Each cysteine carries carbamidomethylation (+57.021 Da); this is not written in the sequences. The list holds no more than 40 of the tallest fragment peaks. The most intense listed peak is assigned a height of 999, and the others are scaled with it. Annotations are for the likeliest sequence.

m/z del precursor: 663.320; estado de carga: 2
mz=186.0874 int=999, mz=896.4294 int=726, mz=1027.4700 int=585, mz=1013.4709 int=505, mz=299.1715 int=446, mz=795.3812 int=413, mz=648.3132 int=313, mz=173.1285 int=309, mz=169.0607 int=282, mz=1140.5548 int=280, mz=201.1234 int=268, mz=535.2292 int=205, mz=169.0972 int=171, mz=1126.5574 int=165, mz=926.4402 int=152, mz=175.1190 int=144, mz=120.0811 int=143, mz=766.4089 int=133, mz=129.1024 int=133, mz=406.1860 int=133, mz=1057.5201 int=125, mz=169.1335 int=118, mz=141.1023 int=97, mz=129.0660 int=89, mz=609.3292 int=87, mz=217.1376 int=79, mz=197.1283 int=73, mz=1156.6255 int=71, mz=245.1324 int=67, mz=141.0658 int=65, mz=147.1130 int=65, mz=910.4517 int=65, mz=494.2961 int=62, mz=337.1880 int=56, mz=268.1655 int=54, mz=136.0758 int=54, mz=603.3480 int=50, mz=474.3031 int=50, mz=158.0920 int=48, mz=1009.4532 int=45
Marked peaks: 120.0811 -> immonium F, 158.0920 -> a(2), 169.0607 -> b(2)-NH3, 175.1190 -> y(1), 186.0874 -> b(2), 217.1376 -> internal LM-CO, 245.1324 -> internal LM, 299.1715 -> b(3), 406.1860 -> y(3), 535.2292 -> y(4), 648.3132 -> y(5), 795.3812 -> y(6), 896.4294 -> y(7), 1009.4532 -> y(8)-H2O, 1027.4700 -> y(8), 1140.5548 -> y(9)
Sequences that fit:
1. GQLMTFLEACR 99%
PTMs: only the fixed ones
Formula: C56H92N16O17S2
Monoisotopic mass: 1324.6268 Da
Backbone bonds with an ion: 8 of 10
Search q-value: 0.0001
Precursor neutral mass: 1324.625 Da
Residues the ladder does not order: G1-Q2, A9-C10
Likely also present: SLISCYESIVR [z=2] - 201.1234 -> b(2), 474.3031 -> y(4), 603.3480 -> y(5), 766.4089 -> y(6), 926.4402 -> y(7), 1013.4709 -> y(8), 1126.5574 -> y(9)

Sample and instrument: The sample was obtained from Methylocystis hydrogenophila. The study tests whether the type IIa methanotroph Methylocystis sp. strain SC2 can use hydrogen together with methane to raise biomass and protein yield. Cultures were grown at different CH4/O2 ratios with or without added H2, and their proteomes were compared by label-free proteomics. Cleaved with trypsin. Mass spectrometer: Q Exactive.